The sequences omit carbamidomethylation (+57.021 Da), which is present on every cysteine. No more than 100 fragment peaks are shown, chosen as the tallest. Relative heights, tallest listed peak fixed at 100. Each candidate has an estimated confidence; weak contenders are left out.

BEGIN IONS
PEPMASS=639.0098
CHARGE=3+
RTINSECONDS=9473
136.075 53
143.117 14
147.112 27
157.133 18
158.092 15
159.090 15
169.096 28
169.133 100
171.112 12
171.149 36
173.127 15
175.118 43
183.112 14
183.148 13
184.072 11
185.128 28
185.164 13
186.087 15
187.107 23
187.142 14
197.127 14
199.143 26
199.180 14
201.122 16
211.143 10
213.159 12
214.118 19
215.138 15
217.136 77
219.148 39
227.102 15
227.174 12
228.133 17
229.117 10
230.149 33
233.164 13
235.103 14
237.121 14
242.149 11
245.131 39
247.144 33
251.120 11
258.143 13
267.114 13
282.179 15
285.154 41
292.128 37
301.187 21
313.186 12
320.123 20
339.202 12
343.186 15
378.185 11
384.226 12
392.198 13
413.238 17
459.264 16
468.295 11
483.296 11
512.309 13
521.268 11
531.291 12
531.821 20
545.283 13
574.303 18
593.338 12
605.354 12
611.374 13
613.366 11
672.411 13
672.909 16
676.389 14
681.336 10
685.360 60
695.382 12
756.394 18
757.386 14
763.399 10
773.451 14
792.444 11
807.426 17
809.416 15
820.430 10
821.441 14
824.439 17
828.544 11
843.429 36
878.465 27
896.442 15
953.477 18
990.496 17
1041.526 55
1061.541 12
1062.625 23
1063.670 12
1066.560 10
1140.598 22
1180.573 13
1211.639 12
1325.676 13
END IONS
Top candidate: IMFVVNAVYAMAHALHK - confident
Modified residues: none
Chemical formula: C89H139N23O20S2
Calculated monoisotopic mass: 1914.0008 Da
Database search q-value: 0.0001
Taxon: Mus musculus
Observed mass: 1914.008 Da
Residues whose order the peaks leave open: I1-M2, A14-H16
Peak labels:
* 136.08 = imm Y
* 147.11 = y1
* 217.14 = a2
* 245.13 = b2
* 285.15 = internal VNA
* 313.19 = internal VVN
* 378.19 = internal MFV
* 384.23 = internal VVNA
* 392.20 = b3
* 468.30 = y4
* 521.27 = y9^2
* 605.35 = y5
* 676.39 = y6
* 807.43 = y7
* 878.47 = y8
* 1041.53 = y9
* 1140.60 = y10
* 1211.64 = y11
* 1325.68 = y12

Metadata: Sample: Mus musculus. Experimental condition: genotype: wild type. Digestion was done with trypsin. Note that the data were acquired on Q Exactive Plus with HCD fragmentation.